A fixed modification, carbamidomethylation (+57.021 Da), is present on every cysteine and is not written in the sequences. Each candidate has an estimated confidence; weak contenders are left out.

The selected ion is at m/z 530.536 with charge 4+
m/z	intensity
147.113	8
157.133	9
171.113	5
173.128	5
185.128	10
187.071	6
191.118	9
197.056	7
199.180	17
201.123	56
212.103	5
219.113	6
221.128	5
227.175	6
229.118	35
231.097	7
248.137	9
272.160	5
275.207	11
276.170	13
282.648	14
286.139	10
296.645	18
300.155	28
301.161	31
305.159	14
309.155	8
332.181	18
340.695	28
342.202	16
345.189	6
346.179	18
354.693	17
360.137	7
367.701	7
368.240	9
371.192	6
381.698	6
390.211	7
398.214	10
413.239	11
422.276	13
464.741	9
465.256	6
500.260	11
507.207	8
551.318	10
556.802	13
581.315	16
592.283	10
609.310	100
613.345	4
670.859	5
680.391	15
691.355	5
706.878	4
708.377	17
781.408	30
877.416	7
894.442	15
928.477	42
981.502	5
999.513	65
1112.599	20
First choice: GHHEAELKPLAQSHATKHK (low)
Precursor neutral mass: 2118.115 Da
Annotated peaks:
* 147.11 = y1
* 999.51 = b9
* 500.26 = b9(2+)
* 1112.60 = b10
* 556.80 = b10(2+)
* 981.50 = b9-H2O
* 691.36 = b13-NH3(2+)

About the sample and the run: Sample from Aliivibrio salmonicida LFI1238. Recorded for this sample: strain: LFI1238; medium: minimal medium with 1% beta-chitin as sole carbon source; time: mid-exponential phase. Protease used: trypsin. Fragmentation: HCD; instrument: Q Exactive.